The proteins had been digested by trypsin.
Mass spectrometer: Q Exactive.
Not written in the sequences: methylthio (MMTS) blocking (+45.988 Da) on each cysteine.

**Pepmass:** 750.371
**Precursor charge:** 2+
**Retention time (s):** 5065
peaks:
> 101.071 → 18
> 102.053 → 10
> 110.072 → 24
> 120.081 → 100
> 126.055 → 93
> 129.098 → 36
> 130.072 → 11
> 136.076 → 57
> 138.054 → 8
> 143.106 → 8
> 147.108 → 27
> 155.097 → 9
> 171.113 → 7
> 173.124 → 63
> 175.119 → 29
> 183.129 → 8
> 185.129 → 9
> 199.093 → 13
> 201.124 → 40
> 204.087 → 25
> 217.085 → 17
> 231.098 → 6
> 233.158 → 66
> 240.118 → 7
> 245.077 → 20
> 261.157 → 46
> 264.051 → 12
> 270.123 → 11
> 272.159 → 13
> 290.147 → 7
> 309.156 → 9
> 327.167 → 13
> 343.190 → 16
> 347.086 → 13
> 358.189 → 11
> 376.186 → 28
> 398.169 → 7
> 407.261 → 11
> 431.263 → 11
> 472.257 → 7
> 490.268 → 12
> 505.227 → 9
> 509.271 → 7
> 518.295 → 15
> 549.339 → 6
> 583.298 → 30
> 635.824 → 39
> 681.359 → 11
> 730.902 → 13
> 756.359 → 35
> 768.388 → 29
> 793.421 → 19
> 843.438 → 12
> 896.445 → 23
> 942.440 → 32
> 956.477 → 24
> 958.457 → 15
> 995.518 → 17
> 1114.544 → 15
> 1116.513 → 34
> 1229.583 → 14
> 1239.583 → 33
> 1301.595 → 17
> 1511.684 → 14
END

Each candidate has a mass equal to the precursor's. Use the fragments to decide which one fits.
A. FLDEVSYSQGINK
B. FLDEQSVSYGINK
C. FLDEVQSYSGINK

Candidate C, FLDEVQSYSGINK. How many b and y ions does each candidate match? 7 for A, 7 for B and 10 for C.

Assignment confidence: 99%
Peak labels: 101.071 -> Imm-Q | 102.053 -> Imm-E | 120.081 -> Imm-F | 136.076 -> Imm-Y | 261.157 -> b2 | 376.186 -> b3 | 431.263 -> y4 | 505.227 -> b4 | 518.295 -> y5 | 681.359 -> y6 | 768.388 -> y7 | 896.445 -> y8 | 995.518 -> y9 | 1239.583 -> b11